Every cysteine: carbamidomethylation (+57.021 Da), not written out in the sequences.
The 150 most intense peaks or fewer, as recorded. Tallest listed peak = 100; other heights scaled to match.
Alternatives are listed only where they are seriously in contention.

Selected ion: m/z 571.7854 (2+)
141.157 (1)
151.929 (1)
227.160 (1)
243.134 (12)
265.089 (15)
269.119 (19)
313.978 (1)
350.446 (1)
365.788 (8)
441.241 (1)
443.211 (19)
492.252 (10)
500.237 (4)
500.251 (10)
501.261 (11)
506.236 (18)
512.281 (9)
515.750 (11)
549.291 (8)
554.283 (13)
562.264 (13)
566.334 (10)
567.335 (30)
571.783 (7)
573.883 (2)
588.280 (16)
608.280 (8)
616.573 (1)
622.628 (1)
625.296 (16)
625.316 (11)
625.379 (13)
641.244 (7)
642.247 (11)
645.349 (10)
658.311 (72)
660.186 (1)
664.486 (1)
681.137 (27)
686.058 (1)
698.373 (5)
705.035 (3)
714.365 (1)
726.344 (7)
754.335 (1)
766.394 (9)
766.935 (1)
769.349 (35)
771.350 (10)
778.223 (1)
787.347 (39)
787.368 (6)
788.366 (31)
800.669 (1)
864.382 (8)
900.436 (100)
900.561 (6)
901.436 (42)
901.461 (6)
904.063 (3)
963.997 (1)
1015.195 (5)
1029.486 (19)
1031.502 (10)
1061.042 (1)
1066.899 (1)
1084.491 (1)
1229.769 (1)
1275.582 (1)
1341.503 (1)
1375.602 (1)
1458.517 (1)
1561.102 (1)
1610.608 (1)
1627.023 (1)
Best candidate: LEIEASHSEK
Estimated confidence: very high
Mods: none
Chemical formula: C48H79N13O19
Share of listed intensity explained: 43%
Backbone bonds with an ion: 5 of 9
Source protein: Microtubule-associated tumor suppressor 1 (MTUS1, Q9ULD2)
Neutral mass: 1141.556 Da
Order not fixed by the main ion series: A5-S6, H7-K10
Assigned peaks: 500.251 y4; 658.311 y6 +AS; 787.368 y7 +E; 900.436 y8 +I; 1029.486 y9 +E; 243.134 b2 +LE; 769.349 y7-18; 506.236 y9-18(2+); 625.316 b6-18; 443.211 internal-EIEA; 901.436 y8+i

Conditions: Taxon: Homo sapiens. Experimental condition: material: esophagogastric junction tissue. The proteins were cleaved with trypsin. The mass spectrometer was autoflex.